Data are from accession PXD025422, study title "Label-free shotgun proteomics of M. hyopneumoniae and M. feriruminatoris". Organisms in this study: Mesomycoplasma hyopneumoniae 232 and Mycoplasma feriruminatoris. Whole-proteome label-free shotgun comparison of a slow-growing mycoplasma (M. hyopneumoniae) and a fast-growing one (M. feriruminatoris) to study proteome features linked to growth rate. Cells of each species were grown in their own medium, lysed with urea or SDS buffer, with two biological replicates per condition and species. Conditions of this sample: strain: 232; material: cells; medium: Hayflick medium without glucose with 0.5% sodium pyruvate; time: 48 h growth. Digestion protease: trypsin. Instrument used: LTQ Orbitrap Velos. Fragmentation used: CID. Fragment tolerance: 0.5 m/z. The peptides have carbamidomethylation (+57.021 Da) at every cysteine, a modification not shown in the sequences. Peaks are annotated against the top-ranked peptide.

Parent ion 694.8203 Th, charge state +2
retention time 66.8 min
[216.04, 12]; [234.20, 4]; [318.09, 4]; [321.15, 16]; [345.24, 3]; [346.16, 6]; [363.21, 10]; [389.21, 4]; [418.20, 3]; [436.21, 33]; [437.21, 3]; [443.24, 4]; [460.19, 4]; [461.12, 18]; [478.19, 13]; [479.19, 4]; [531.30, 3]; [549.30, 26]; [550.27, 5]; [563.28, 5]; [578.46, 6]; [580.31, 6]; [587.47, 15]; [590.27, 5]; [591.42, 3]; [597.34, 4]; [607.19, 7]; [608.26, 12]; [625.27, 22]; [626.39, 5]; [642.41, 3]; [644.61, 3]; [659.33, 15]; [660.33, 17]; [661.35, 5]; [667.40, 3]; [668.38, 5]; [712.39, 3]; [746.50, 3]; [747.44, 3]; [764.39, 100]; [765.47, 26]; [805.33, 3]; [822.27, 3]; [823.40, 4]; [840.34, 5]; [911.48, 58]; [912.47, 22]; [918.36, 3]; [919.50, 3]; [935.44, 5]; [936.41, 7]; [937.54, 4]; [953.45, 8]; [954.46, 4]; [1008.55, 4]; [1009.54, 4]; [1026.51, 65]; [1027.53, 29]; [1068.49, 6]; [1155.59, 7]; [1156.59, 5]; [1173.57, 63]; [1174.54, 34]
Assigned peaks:
ion	m/z
y2	234.20
y3	321.15
y4	436.21
y5	549.30
y7	764.39
y8	911.48
y9	1026.51
y10	1173.57
y10^2	587.47
b2	216.04
b3	363.21
b4	478.19
b5	625.27
b6	712.39
b7	840.34
b8	953.45
b9	1068.49
y4-18	418.20
y5-18	531.30
y6-18	659.33
y6-17	660.33
y7-17	747.44
y9-18	1008.55
b3-18	345.24
b3-17	346.16
b4-18	460.19
b4-17	461.12
b5-18	607.19
b5-17	608.26
b7-18	822.27
b7-17	823.40
b8-18	935.44
b8-17	936.41
a5	597.34
y4 M+1	437.21
b4 M+1	479.19
y5 M+1	550.27
b5 M+1	626.39
y6-17 M+1	661.35
y7 M+1	765.47
y8 M+1	912.47
b8-17 M+1	937.54
b8 M+1	954.46
y9 M+1	1027.53
y10 M+1	1174.54
Top hit: TNFDFSQIDSSK
Confidence: very high
Modifications: none
Intensity explained: 90%
Cleavages seen: 9 of 11
Precursor neutral mass: 1387.626 Da